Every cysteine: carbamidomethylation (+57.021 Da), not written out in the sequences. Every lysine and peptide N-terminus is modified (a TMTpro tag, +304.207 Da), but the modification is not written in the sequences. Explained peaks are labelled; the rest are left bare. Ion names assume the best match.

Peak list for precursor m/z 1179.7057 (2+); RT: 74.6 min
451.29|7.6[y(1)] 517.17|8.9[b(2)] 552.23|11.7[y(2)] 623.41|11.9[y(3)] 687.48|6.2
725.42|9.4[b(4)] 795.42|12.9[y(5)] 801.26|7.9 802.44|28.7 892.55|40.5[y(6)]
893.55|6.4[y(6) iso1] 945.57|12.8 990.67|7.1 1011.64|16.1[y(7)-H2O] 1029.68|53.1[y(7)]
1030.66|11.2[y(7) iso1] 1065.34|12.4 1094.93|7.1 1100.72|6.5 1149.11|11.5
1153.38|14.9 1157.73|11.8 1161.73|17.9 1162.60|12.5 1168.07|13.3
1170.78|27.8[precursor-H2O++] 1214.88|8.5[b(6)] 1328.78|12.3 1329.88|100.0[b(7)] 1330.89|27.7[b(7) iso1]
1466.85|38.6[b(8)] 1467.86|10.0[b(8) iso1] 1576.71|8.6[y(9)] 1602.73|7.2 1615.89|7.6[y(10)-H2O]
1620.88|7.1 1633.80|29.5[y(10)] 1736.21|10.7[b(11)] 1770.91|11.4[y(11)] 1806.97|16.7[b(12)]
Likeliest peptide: VIAHGKDHPTAATK, 99%
Formula: C87[13C]21H179N23[15N]6O28; Monoisotopic mass: 2357.4001 Da; Error: -1.4 ppm; Share of listed intensity explained: 71%; Bonds covered: 11 of 13; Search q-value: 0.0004; Source protein: Pyruvate carboxylase, mitochondrial (PC, P11498); Residues: 429-442; Taxon: Homo sapiens

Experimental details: This one is from Homo sapiens. Sample conditions: strain: HEK293A; material: cells; extract: streptavidin pulldown of biotinylated proteins; multiplexed conditions: Galphaq(Q209L)-TurboID, Galphaq(wild type)-TurboID, TurboID-CaaX control. Peptides were generated by digestion with trypsin. MS2 spectra: CID, acquired on Orbitrap Fusion. MS2 resolution: low (0.5 m/z tolerance).